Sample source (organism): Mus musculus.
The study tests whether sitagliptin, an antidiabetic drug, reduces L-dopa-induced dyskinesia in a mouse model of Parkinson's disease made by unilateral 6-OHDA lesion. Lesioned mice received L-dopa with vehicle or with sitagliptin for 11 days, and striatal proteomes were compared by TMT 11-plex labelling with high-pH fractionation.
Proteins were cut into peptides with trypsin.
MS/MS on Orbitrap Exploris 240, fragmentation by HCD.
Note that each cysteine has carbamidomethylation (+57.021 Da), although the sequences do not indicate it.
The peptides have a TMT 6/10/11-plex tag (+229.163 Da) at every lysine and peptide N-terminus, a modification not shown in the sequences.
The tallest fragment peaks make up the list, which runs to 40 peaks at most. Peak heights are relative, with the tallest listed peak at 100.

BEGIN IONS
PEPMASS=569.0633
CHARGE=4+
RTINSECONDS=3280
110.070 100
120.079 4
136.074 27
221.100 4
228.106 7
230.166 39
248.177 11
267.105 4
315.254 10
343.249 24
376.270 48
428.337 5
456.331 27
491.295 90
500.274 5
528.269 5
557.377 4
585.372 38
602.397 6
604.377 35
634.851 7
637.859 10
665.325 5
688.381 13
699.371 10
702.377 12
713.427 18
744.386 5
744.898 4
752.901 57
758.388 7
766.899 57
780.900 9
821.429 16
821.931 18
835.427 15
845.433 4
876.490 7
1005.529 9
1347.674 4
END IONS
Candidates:
  LIEQYELREEHIDK - confident
Modifications: only the fixed ones
Molecular formula: C96[13C]8H167N23[15N]2O31
Precursor mass error: -10.0 ppm
Bond coverage: 12 of 13
Taxon: Mus musculus
Neutral mass: 2272.224 Da
Stretches of unproven order: L7-R8
Annotation: H immonium = 110.070, y2 = 491.295, b10^2 = 766.899, y1 = 376.270, tag ion = 230.166, b3 = 585.372, y3 = 604.377, Y immonium = 136.074, b2 = 456.331, b1 = 343.249, b4 = 713.427, b11^2 = 835.427, b9^2 = 702.377, b8^2 = 637.859, y9^2 = 699.371, a1 = 315.254, y10^2 = 780.900, b6 = 1005.529, y8^2 = 634.851, b10-17^2 = 758.388, b5 = 876.490, ELRE internal = 528.269, a2 = 428.337, a3 = 557.377, EH internal = 267.105